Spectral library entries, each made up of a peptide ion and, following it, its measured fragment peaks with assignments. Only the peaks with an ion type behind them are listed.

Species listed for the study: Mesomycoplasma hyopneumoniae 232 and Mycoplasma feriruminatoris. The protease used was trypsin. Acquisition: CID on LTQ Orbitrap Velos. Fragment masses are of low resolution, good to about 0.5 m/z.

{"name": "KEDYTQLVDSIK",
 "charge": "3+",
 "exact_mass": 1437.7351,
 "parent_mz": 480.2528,
 "moz": [281.10, 337.72, 347.19, 373.07, 374.19, 383.09, 392.80, 401.58, 430.85, 439.79, 452.38, 536.20, 537.22, 543.35, 561.31, 562.30, 619.21, 637.30, 638.28, 674.38, 675.42, 765.29, 766.31, 802.48, 803.54, 878.36, 879.35],
 "i": [7, 12, 7, 3, 42, 10, 13, 9, 11, 26, 3, 16, 4, 3, 100, 21, 24, 22, 6, 63, 20, 45, 14, 6, 2, 7, 3],
 "assignment": ["y5^2", "y6^2", "y3", "b3", "b6-H2O^2", "b6^2", "y7-H2O^2", "y7^2", "b7-H2O^2", "b7^2", "y8^2", "b4", "b4 13C", "y5-H2O", "y5", "y5 13C", "b5-H2O", "b5", "b5 13C", "y6", "y6 13C", "b6", "b6 13C", "y7", "y7 13C", "b7", "b7 13C"]}
Certainty: 99%

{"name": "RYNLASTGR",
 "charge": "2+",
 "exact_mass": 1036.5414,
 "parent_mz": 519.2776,
 "moz": [158.05, 215.11, 420.22, 434.18, 491.21, 547.32, 604.41, 618.26, 688.37, 705.41, 718.40, 863.45, 864.47, 881.37, 882.45],
 "i": [27, 24, 47, 31, 72, 38, 35, 80, 33, 41, 92, 70, 47, 100, 56],
 "assignment": ["y1-NH3", "y2-NH3", "y4", "b3", "y5", "b4", "y6", "b5", "b6-NH3", "b6", "y7", "b8", "b8 13C", "y8", "y8 13C"]}
Certainty: 99%

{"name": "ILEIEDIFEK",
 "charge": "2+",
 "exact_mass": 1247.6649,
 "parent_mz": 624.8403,
 "moz": [199.11, 227.05, 276.21, 356.31, 357.22, 423.24, 441.34, 469.28, 536.40, 537.37, 568.47, 598.35, 651.40, 652.39, 713.46, 714.45, 762.44, 780.44, 781.49, 808.53, 826.60, 893.51, 894.56, 973.65, 1004.50, 1022.57, 1023.58, 1102.66, 1135.65],
 "i": [14, 18, 2, 20, 3, 15, 3, 9, 7, 3, 12, 5, 25, 4, 5, 2, 3, 46, 12, 2, 3, 48, 14, 3, 7, 100, 36, 5, 7],
 "assignment": ["a2", "b2", "y2", "b3", "b3 13C", "y3", "a4", "b4", "y4", "y4 13C", "y9^2", "b5", "y5", "y5 13C", "b6", "b6 13C", "y6-H2O", "y6", "y6 13C", "b7-H2O", "b7", "y7", "y7 13C", "b8", "y8-H2O", "y8", "y8 13C", "b9", "y9"]}
Certainty: 99%

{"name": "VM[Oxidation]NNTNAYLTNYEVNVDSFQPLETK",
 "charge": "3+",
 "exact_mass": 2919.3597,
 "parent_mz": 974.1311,
 "moz": [569.34, 587.30, 588.40, 698.39, 708.46, 715.44, 716.52, 744.35, 813.49, 862.52, 892.07, 907.33, 924.41, 929.22, 942.67, 1030.04, 1037.44, 1064.62, 1065.56, 1094.81, 1103.61, 1116.51, 1138.52, 1163.80, 1167.84, 1252.53, 1337.48, 1376.91, 1415.74, 1643.83],
 "i": [10, 78, 16, 21, 16, 30, 10, 17, 11, 12, 14, 11, 15, 100, 26, 15, 29, 59, 27, 40, 22, 20, 11, 16, 57, 14, 44, 12, 15, 22],
 "assignment": ["y5-H2O", "y5", "y5 13C", "y6-NH3", "b12^2", "y6", "y6 13C", "b7-NH3 or y13-H2O^2", "b14-H2O^2", "y7", "y15^2", "b8-NH3", "b8", "b16^2", "y16^2", "b18^2", "b9", "y9", "y9 13C", "b19-H2O^2", "b19^2", "y19^2", "b10", "y10", "b20^2", "b11", "b23^2 or y23^2", "y12", "b12", "b14"]}
Certainty: 99%

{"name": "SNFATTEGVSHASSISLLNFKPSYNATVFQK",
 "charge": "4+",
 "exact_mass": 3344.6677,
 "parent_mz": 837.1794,
 "moz": [577.91, 642.05, 693.31, 772.54, 779.94, 789.12, 808.33, 845.67, 865.95, 885.62, 902.09, 909.08, 929.16, 942.76, 959.08, 970.72, 976.44, 1000.11, 1029.11, 1032.68, 1049.21, 1072.60, 1096.50, 1154.58, 1155.57, 1184.52, 1298.64],
 "i": [8, 9, 4, 34, 12, 10, 7, 4, 15, 17, 13, 38, 23, 38, 9, 16, 88, 100, 14, 15, 86, 8, 6, 29, 15, 5, 9],
 "assignment": ["y10^2", "y11^2", "y6", "y13^2", "b16-H2O^2", "b16^2", "b8", "b17^2", "y24^3", "y15^2", "b18^2", "y25^3 or b26^3", "y16^2", "y26^3 or b27^3", "b19^2", "y8 or y27-NH3^3", "y27^3 or b10-H2O", "y28^3", "y18^2", "b20^2", "y29^3", "y19^2", "b21^2", "y10", "y10 13C", "b12-H2O", "y24^2"]}
Certainty: 90%

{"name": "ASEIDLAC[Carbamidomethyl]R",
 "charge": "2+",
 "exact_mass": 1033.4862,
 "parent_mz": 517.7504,
 "moz": [175.11, 270.05, 288.08, 335.14, 373.16, 383.22, 401.20, 402.24, 406.18, 407.18, 482.30, 611.32, 629.28, 634.32, 635.26, 682.41, 700.36, 701.29, 747.38, 748.44, 860.48, 876.40, 877.42],
 "i": [2, 18, 17, 22, 9, 5, 15, 2, 52, 6, 8, 7, 15, 100, 16, 4, 8, 3, 39, 7, 3, 11, 3],
 "assignment": ["y1", "b3-H2O", "b3", "y2", "a4", "b4-H2O", "b4", "b4 13C", "y3", "y3 13C", "y8^2", "b6-H2O", "b6", "y5", "y5 13C", "b7-H2O", "b7", "b7 13C", "y6", "y6 13C", "b8", "y7", "y7 13C"]}
Certainty: 99%